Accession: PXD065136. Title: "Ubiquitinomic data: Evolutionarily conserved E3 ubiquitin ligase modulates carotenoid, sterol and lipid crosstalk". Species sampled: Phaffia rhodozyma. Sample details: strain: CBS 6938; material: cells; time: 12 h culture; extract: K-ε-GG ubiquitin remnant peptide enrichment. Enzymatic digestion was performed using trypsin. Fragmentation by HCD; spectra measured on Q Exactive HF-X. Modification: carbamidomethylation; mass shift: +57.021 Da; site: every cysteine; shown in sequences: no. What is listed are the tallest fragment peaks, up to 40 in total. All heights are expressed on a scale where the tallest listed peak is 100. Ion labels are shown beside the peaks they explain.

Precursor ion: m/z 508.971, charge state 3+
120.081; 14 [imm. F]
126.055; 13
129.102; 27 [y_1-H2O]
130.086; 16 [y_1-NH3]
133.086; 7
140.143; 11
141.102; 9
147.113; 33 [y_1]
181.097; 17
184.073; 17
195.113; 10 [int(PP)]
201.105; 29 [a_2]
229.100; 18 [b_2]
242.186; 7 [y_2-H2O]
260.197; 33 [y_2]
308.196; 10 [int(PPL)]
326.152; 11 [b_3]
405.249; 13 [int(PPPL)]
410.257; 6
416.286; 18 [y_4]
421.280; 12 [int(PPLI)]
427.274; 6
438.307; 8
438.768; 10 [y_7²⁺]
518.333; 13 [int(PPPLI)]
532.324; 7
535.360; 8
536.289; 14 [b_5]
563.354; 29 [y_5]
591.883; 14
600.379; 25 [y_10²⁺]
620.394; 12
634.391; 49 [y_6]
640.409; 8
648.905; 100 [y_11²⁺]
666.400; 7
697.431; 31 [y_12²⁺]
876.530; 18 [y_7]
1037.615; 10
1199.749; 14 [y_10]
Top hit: MPPPLIK(gg)AFGVLK - confident, 99%
PTMs: a diglycine remnant of ubiquitin on K7 | Theoretical neutral mass: 1523.8898 Da | Share of listed intensity explained: 77% | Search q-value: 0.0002 | From protein: fumarate hydratase (A0A0F7SL77) | Protein positions: 79-91